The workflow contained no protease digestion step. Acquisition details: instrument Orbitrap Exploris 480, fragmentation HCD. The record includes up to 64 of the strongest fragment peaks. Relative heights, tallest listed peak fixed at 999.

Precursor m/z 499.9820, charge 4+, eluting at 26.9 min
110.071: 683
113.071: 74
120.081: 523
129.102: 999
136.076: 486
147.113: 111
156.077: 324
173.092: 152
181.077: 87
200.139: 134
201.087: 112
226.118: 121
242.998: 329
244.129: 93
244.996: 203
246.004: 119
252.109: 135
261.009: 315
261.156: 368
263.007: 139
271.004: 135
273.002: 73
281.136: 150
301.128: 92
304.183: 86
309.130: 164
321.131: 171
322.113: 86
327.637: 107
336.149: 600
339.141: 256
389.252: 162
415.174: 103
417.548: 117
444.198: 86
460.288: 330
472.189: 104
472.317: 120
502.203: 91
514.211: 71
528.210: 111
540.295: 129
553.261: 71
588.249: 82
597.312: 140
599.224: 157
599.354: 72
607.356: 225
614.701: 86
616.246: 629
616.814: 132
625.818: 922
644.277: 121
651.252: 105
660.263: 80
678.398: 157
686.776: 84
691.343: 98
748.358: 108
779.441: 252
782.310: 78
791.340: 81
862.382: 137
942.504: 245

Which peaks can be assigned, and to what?
147.113 → y1
261.156 → y2
389.252 → y3
460.288 → y4
607.356 → y5
304.183 → y5(2+)
678.398 → y6
779.441 → y7
942.504 → y8
597.312 → y11(2+)
625.818 → y12(2+)
417.548 → y12(3+)
691.343 → y13(2+)
748.358 → y15(2+)
339.141 → b3
502.203 → b4
616.246 → b6
528.210 → b11(2+)
660.263 → b13(2+)
129.102 → y1-H2O
244.129 → y2-NH3
616.814 → y12-H2O(2+)
321.131 → b3-H2O
322.113 → b3-NH3
599.224 → b6-NH3
651.252 → b13-H2O(2+)
686.776 → b14-H2O(2+)
588.249 → a6
173.092 → int TA
200.139 → int AK
252.109 → int NH
301.128 → int HY
309.130 → int GGGH
415.174 → int NHY
110.071 → H immonium
120.081 → F immonium
136.076 → Y immonium

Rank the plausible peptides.
SNHYGGMGGGHYTAFAKNK - confident

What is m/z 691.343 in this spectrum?
Peak m/z 691.343 -> y13(2+): the last 13 residues (MGGGHYTAFAKNK), charge 2+.